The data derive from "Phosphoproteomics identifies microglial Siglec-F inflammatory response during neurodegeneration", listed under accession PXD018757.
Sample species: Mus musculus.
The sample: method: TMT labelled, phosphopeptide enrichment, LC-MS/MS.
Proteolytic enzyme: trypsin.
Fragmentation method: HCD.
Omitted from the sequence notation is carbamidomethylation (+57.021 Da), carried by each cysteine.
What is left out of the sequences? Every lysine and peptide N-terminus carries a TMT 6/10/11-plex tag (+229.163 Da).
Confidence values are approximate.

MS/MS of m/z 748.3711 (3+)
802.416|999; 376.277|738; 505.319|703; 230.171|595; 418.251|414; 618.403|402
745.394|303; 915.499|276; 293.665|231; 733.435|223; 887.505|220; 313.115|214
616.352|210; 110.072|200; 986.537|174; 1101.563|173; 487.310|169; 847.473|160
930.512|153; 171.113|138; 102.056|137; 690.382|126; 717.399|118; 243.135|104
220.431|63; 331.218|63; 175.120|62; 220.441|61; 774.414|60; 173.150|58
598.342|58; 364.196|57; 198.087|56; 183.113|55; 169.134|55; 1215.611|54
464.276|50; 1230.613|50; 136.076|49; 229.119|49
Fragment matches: 102.056 Imm-E | 171.113 int. GL | 229.119 int. DL | 230.171 tag ion | 243.135 int. LE | 331.218 b1+ | 376.277 y1+ | 418.251 b2+ | 487.310 a3+ | 505.319 y2+ | 598.342 b4-H2O+ | 616.352 b4+ | 618.403 y3+ | 717.399 a5+ | 733.435 y4+ | 745.394 b5+ | 802.416 b6+ | 847.473 y5+ | 887.505 a7+ | 915.499 b7+ | 930.512 y6-H3PO4+ | 986.537 b8+ | 1101.563 b9+ | 1215.611 b10+ | 1230.613 y9-H3PO4+
Putative peptide: TSPTEGLADNT(ph)NDLEK - 99%
Elemental formula: C85[13C]8H154N21[15N]2O38P; Mass error: +6.4 ppm; Explained intensity: 83%; Bond coverage: 14 of 15; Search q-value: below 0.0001; Protein match: Calcium-transporting ATPase (Atp2b3, Q0VF55); Position in protein: 65-80; Residues whose order the peaks leave open: P3-T4